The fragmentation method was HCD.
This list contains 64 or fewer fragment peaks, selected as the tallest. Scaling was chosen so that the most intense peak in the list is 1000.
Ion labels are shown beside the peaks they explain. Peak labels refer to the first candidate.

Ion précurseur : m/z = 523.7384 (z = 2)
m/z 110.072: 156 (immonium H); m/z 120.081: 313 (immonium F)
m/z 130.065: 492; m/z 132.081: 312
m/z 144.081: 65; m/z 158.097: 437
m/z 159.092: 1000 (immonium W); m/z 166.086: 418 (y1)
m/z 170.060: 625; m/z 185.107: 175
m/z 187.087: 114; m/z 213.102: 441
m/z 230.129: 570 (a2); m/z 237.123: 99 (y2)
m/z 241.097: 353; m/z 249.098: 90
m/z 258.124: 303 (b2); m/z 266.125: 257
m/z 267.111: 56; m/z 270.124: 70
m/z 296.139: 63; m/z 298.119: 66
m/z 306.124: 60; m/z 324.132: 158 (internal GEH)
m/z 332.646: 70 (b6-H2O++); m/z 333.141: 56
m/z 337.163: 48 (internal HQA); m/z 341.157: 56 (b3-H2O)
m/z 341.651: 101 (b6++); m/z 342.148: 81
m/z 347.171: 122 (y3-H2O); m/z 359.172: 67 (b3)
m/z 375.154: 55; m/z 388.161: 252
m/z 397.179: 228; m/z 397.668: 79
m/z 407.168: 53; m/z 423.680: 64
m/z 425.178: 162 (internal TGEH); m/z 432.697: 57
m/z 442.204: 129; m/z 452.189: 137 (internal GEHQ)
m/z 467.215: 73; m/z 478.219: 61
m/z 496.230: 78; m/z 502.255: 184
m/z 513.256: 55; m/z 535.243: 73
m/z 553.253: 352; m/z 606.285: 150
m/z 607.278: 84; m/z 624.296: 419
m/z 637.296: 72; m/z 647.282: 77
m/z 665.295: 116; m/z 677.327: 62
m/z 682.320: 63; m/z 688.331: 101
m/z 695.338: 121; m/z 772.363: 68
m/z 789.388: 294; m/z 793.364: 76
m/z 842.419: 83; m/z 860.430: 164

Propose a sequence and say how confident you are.
WATGEHQAF (98%)